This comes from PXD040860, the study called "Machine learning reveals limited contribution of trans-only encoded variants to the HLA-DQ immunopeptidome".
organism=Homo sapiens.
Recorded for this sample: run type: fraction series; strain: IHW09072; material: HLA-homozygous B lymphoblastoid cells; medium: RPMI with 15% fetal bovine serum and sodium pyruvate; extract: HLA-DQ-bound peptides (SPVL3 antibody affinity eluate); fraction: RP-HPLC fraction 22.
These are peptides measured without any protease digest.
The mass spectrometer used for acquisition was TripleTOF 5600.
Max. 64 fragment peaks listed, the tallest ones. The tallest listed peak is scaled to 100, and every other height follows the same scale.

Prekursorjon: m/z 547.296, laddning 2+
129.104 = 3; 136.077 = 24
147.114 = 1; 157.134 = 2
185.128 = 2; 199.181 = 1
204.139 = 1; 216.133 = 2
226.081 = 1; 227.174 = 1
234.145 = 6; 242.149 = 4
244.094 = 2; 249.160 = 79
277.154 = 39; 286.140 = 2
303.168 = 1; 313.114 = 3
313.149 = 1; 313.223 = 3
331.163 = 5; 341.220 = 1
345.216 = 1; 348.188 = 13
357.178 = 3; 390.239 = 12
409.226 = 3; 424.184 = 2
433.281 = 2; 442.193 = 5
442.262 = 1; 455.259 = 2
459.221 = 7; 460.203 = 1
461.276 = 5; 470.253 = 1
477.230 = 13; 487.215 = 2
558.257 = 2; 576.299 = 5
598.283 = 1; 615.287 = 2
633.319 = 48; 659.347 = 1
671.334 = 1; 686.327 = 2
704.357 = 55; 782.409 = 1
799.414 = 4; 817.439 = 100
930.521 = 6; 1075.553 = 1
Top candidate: YLAEVSNGLK
Confidence in the match: 95%
Modified residues: none; Formula: C49H80N12O16; Calculated mass: 1092.5815 Da; Intensity explained: 61%; Bond coverage: 6 of 9; Protein's organism: Homo sapiens; Measured neutral mass: 1092.577 Da; Residues the ladder does not order: S6-L9
Fragment assignments: [(817.439, "y8"), (249.160, "a2"), (277.154, "b2"), (136.077, "immonium Y"), (477.230, "b4"), (348.188, "b3"), (459.221, "b4-H2O"), (930.521, "y9"), (576.299, "b5"), (409.226, "y8²⁺"), (185.128, "internal LA"), (157.134, "internal LA-CO"), (147.114, "y1")]